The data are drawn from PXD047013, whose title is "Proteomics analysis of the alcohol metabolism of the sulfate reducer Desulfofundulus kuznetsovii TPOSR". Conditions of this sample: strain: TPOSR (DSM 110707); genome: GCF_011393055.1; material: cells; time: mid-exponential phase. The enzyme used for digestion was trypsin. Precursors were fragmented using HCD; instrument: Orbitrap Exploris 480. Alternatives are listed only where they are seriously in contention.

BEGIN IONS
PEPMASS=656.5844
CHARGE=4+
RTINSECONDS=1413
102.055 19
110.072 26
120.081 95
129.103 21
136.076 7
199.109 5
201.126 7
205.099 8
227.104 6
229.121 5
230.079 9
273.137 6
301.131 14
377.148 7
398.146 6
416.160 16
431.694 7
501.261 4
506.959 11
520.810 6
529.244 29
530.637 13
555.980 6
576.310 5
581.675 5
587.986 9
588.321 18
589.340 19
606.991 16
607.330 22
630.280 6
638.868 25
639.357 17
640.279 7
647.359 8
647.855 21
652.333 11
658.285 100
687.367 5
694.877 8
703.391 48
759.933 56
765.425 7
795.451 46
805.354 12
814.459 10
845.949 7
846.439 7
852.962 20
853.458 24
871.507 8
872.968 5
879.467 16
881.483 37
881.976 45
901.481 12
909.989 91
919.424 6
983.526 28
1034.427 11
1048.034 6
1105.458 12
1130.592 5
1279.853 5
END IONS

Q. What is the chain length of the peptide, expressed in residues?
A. Residues: 23.

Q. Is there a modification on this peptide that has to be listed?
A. No, nothing to report.

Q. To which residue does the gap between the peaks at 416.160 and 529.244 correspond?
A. Taking the difference yields 113.084, in agreement with leucine or isoleucine (L/I), residue mass 113.084.

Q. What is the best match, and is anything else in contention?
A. {"HYDLEFGGDALEVHRDAIRPGQK": "99%"}

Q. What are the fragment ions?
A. 102.055 [imm E] | 110.072 [imm H] | 120.081 [imm F] | 129.103 [y1-H2O] | 136.076 [imm Y] | 201.126 [int DL-CO] | 205.099 [int FG] | 229.121 [int DL] | 230.079 [int GGD] | 273.137 [a2] | 301.131 [b2] | 377.148 [int FGGD] | 398.146 [b3-H2O] | 416.160 [b3] | 431.694 [b7^2] | 506.959 [y13^3] | 520.810 [y9^2] | 529.244 [b4] | 530.637 [y14^3] | 587.986 [y16^3] | 588.321 [y16^3 isotope] | 589.340 [y10^2] | 606.991 [y17^3] | 607.330 [y17^3 isotope] | 638.868 [y11^2] | 640.279 [b5-H2O] | 652.333 [precursor-NH3^4] | 658.285 [b5] | 694.877 [y12-NH3^2] | 703.391 [y12^2] | 759.933 [y13^2] | 795.451 [y14^2] | 805.354 [b6] | 852.962 [y15^2] | 853.458 [y15^2 isotope] | 872.968 [y16-NH3^2] | 881.483 [y16^2] | 901.481 [y17-NH3^2] | 909.989 [y17^2] | 919.424 [b16-NH3^2] | 983.526 [y18^2] | 1034.427 [b9] | 1048.034 [y19^2] | 1105.458 [b10]

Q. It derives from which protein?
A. Adenine phosphoribosyltransferase (apt, A0A1M6LXN9, Desulfofundulus thermosubterraneus), residues 91 to 113.

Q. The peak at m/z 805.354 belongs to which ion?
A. m/z 805.354 = b6; the first 6 residues (HYDLEF), charge 1+.

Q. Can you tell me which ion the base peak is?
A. m/z: 658.285 | Ion: b5 | Description: the first 5 residues (HYDLE), charge 1+

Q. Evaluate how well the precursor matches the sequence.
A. The theoretical m/z is 656.5808, which gives an error of +5.6 ppm.